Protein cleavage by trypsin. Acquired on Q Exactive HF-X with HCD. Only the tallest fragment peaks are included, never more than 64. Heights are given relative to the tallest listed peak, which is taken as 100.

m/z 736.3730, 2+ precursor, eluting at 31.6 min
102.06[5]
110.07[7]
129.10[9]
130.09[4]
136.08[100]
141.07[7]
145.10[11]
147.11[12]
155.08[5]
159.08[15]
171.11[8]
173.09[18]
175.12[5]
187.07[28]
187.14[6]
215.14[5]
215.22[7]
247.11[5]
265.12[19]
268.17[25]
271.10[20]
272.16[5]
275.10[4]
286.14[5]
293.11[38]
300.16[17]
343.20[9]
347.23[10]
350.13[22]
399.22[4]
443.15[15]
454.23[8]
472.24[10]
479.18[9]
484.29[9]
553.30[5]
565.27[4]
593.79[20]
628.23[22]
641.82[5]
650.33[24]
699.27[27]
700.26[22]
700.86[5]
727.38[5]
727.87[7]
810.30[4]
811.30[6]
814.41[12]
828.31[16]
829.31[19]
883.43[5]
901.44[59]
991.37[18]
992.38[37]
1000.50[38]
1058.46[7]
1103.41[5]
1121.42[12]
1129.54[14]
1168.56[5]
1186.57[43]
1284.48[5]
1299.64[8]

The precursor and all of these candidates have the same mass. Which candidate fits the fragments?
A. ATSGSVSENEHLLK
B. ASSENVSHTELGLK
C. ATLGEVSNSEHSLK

Answer: C, ATLGEVSNSEHSLK. The counts of b and y ions that match are 5 for A, 4 for B and 15 for C.

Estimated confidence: 99%
Fragment ions: 102.06 -> immonium E; 110.07 -> immonium H; 129.10 -> y1-H2O; 130.09 -> y1-NH3; 145.10 -> a2; 147.11 -> y1; 155.08 -> b2-H2O; 159.08 -> internal GE-CO; 171.11 -> internal LG; 173.09 -> b2; 187.07 -> internal GE; 187.14 -> internal TL-CO; 215.14 -> internal TL; 268.17 -> b3-H2O; 272.16 -> internal TLG; 286.14 -> internal GEV; 300.16 -> internal LGE; 343.20 -> b4; 347.23 -> y3; 399.22 -> internal LGEV; 454.23 -> b5-H2O; 472.24 -> b5; 484.29 -> y4; 553.30 -> b6-H2O; 593.79 -> y11 2+; 641.82 -> y12-NH3 2+; 650.33 -> y12 2+; 700.86 -> y13 2+; 814.41 -> y7; 883.43 -> y8-H2O; 901.44 -> y8; 1000.50 -> y9; 1129.54 -> y10; 1168.56 -> y11-H2O; 1186.57 -> y11; 1299.64 -> y12